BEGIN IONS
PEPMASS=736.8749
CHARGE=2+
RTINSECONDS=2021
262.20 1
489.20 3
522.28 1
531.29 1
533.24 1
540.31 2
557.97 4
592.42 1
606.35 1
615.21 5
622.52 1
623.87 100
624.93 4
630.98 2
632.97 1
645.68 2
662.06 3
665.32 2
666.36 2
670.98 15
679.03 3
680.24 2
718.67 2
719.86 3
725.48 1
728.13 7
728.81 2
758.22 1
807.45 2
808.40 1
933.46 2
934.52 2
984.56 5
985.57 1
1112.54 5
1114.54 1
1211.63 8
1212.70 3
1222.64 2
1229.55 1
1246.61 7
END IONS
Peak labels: 489.20: y(4), 1246.61: y(11), 623.87: y(11)(2+), 540.31: b(5), 984.56: b(9), 1112.54: b(10) +Q, 1211.63: b(11) +V, 670.98: b(12)(2+) +E, 985.57: b(9) M+1, 1212.70: b(11) M+1
Plausible peptides:
- ILPSEGKMQQVEN: 99%
PTMs: none
Precursor error: +0.8 ppm
Protein match: Plasma serine protease inhibitor (SERPINA5, P05154)
Organism: Homo sapiens
Cleavage: one end was not made by the enzyme

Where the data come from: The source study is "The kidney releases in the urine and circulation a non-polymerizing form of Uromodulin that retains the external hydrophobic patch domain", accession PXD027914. The sample is from Homo sapiens. Sample conditions: method: Orbitrap Fusion Lumos, chymotrypsin digest, CID. The proteins underwent chymotrypsin digestion. Ion dissociation was performed by CID. Fragment masses are of low resolution, good to about 0.5 m/z.